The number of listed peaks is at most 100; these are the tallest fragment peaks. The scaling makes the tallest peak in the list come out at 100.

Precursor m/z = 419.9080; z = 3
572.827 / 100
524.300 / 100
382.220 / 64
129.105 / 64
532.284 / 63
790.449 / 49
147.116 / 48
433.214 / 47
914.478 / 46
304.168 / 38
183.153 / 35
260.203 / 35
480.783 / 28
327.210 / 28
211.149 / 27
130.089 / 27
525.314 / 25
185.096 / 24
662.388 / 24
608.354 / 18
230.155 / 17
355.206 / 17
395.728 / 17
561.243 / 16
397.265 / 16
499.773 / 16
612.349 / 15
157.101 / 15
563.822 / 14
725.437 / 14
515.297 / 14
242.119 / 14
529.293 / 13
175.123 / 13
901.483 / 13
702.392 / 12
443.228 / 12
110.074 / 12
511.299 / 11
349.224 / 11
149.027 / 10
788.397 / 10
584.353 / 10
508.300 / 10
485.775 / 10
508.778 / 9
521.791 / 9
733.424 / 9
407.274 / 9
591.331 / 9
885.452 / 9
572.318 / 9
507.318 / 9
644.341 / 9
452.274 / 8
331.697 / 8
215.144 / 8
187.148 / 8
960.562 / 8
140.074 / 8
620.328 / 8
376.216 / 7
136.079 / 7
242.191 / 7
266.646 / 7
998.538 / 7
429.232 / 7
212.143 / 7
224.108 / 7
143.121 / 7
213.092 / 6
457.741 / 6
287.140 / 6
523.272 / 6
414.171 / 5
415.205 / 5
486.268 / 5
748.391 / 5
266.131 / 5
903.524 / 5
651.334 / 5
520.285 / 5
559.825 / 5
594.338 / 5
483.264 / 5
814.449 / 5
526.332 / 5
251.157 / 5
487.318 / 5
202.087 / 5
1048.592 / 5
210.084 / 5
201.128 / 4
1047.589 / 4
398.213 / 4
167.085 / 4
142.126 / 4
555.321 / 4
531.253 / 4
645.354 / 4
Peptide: LPSGIGAHQHLK
Posterior probability: 90%
Alternative assignments: none
Mods: none | Chemical formula: C56H92N18O15 | Error: +2.6 ppm | Bond coverage: 4 of 11 | Protein: Leucine-rich repeat-containing protein 27 (LRRC27, Q9C0I9) | Position in protein: 106-117 | Precursor neutral mass: 1256.702 Da
Annotated peaks: 110.074 -> imm H | 525.314 -> y4 | 645.354 -> y5-NH3 | 733.424 -> y6 | 903.524 -> y8 | 1047.589 -> y10 | 1048.592 -> y10 M+1

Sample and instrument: Taxonomy: Homo sapiens. Fragmentation | HCD.